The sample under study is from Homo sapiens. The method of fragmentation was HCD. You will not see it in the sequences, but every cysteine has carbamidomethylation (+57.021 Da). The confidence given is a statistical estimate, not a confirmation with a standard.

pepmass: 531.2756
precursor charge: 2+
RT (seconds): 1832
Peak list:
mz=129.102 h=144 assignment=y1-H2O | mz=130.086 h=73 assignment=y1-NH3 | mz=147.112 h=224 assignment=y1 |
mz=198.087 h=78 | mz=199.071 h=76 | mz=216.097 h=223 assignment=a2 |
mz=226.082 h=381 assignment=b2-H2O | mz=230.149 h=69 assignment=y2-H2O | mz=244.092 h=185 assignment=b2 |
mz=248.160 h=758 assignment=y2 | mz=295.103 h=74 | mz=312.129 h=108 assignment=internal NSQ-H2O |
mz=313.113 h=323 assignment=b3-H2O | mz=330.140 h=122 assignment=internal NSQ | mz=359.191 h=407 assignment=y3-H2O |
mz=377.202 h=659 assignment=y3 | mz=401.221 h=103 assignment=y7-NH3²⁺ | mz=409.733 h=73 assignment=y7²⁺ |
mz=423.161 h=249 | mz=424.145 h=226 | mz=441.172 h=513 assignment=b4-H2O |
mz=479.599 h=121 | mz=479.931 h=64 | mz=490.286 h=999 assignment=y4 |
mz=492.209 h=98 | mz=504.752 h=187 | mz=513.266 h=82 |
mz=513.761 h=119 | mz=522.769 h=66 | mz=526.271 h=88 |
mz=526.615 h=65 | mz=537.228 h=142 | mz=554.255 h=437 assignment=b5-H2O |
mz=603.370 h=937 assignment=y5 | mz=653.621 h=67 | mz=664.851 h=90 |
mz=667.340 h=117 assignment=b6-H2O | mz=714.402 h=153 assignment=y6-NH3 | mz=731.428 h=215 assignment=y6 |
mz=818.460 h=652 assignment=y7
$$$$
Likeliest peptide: ENSQLLETK (confidence 99%)
Modified residues: none
Taxon: Homo sapiens
Measured neutral mass: 1060.537 Da
Residues whose order the peaks leave open: E1-N2